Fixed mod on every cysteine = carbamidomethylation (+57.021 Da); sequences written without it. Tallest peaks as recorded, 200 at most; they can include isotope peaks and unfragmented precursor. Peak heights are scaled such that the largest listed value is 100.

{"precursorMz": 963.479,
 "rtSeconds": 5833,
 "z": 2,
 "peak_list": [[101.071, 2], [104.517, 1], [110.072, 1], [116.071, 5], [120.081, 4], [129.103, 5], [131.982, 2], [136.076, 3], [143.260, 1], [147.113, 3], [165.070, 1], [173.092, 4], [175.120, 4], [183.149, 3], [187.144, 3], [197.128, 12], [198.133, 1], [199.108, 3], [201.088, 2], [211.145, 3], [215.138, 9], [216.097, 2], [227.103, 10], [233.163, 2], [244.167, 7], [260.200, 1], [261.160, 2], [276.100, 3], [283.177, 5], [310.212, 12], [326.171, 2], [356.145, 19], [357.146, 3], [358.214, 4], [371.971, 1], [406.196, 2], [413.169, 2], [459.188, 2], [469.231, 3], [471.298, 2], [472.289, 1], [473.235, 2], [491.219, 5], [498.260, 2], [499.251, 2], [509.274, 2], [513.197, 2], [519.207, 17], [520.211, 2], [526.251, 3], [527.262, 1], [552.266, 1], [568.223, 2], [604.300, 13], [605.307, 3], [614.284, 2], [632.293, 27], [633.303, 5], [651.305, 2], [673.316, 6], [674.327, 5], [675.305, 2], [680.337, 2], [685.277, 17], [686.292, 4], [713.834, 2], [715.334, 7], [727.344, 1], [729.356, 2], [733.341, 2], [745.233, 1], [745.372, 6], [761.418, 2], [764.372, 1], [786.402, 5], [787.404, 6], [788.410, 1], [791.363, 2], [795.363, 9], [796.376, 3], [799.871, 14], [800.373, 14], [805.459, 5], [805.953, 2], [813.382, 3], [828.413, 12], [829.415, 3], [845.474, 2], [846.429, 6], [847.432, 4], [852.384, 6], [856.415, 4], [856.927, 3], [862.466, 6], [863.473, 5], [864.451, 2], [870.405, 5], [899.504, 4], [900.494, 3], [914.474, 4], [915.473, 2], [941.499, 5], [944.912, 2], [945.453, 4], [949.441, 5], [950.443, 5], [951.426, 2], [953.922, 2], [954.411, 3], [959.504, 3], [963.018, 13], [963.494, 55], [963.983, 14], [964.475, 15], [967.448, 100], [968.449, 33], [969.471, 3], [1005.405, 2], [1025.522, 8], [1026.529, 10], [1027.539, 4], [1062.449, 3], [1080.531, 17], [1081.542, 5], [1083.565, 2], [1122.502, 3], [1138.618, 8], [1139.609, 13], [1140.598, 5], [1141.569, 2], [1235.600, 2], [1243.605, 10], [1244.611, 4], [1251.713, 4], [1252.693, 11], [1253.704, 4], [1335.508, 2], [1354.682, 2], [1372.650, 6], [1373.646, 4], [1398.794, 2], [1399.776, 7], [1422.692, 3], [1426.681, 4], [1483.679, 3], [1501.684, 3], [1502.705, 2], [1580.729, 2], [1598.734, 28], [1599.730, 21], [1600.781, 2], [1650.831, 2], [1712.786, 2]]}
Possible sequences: {"ITIPEEYLPGKPEGNDGP": "very high, 99%"}
PTMs: none
Chemical formula: C86H132N20O30
Theoretical neutral mass: 1924.9418 Da
Matched intensity: 55%
Cleavages seen: 13 of 17
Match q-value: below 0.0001
Observed mass: 1924.943 Da
Order not shown by the fragments: I1-T2, P12-E13, G14-D16
Peak labels: 116.071 -> y1; 136.076 -> imm Y; 173.092 -> y2; 183.149 -> int IP-CO; 187.144 -> a2; 197.128 -> b2-H2O; 198.133 -> b2-H2O iso1; 199.108 -> int PE-CO; 211.145 -> int IP; 215.138 -> b2; 227.103 -> int PE; 283.177 -> int PGK; 310.212 -> b3-H2O; 356.145 -> int PEE; 357.146 -> int PEE iso1; 406.196 -> int EYL; 459.188 -> y5; 469.231 -> int IPEE; 509.274 -> int PGKPE; 513.197 -> int PEGND; 519.207 -> int PEEY; 520.211 -> int PEEY iso1; 632.293 -> int PEEYL; 685.277 -> y7; 791.363 -> y15-NH3^2; 795.363 -> y8-H2O; 799.871 -> y15^2; 800.373 -> y15^2 iso1; 813.382 -> y8; 828.413 -> b7-H2O; 829.415 -> b7-H2O iso1; 846.429 -> b7; 847.432 -> b7 iso1; 852.384 -> y9-H2O; 856.415 -> y16^2; 870.405 -> y9; 941.499 -> b8-H2O; 949.441 -> y10-H2O; 950.443 -> y10-H2O iso1; 959.504 -> b8; 967.448 -> y10; 968.449 -> y10 iso1; 1080.531 -> y11; 1081.542 -> y11 iso1; 1243.605 -> y12; 1244.611 -> y12 iso1; 1372.650 -> y13; 1373.646 -> y13 iso1; 1483.679 -> y14-H2O; 1501.684 -> y14; 1580.729 -> y15-H2O; 1598.734 -> y15; 1599.730 -> y15 iso1

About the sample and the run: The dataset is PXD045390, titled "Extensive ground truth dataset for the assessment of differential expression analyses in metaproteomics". The proteins were cleaved with trypsin. MS2 spectra: HCD, acquired on Orbitrap Exploris 480.